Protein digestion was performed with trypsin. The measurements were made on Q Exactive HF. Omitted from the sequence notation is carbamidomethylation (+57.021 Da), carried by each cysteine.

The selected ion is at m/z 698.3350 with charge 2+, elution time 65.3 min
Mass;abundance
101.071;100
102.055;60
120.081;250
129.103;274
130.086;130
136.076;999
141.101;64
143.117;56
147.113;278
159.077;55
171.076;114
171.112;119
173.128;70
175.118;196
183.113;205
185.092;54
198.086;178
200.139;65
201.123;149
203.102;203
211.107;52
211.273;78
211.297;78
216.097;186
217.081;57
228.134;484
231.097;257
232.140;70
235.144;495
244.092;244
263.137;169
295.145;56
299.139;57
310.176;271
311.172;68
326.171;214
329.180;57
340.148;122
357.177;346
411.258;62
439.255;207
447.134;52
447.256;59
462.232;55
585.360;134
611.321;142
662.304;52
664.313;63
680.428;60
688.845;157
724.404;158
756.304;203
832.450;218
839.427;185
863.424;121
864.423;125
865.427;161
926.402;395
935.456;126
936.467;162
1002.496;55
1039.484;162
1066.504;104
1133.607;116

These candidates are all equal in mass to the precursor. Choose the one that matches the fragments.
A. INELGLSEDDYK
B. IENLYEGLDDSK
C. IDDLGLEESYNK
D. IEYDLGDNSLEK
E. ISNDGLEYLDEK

Answer A: INELGLSEDDYK. Matched b and y ions per candidate: 7 for A, 4 for B, 1 for C, 1 for D and 2 for E.

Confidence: 0.99
Peak identities: 147.113 is y(1)+ | 310.176 is y(2)+ | 756.304 is y(6)+ | 926.402 is y(8)+ | 1039.484 is y(9)+ | 228.134 is b(2)+ | 357.177 is b(3)+ | 129.103 is y(1)-H2O+ | 130.086 is y(1)-NH3+ | 211.107 is b(2)-NH3+ | 340.148 is b(3)-NH3+ | 200.139 is a(2)+ | 329.180 is a(3)+ | 447.134 is int(SEDD) | 102.055 is imm. E | 136.076 is imm. Y